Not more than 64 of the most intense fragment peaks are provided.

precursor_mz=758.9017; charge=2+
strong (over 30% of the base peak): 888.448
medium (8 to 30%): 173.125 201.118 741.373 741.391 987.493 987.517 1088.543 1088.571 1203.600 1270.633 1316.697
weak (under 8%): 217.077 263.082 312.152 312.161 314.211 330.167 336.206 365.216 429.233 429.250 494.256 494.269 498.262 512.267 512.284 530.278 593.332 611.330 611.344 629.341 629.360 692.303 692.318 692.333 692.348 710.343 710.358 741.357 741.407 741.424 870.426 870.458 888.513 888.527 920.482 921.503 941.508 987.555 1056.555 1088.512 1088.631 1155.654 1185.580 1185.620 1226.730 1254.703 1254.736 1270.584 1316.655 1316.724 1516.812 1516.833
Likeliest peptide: SLLDTVPVRSSVDE
Conf.: very strong, 99%
Chemical formula: C64H109N17O25
Explained intensity: 56%
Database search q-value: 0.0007
Species: Homo sapiens
Order not shown by the fragments: S1-L2, P7-V8, R9-S11, D13-E14
Annotated peaks: 173.125 -> a2, 201.118 -> b2, 217.077 -> internal DT, 263.082 -> y2, 312.152 -> internal LDT-H2O, 314.211 -> b3, 330.167 -> internal LDT, 429.233 -> b4, 494.256 -> y9^2, 512.267 -> b5-H2O, 530.278 -> b5, 611.344 -> b6-H2O, 629.341 -> b6, 692.318 -> y6, 870.426 -> y8-H2O, 888.448 -> y8, 987.517 -> y9, 1088.571 -> y10, 1155.654 -> b11, 1185.580 -> y11-H2O, 1203.600 -> y11, 1254.703 -> b12, 1316.655 -> y12

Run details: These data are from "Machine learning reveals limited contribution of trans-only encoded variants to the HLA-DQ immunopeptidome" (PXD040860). Sample species: Homo sapiens. The peptides were analyzed without enzymatic digestion. Instrument of acquisition: TripleTOF 5600.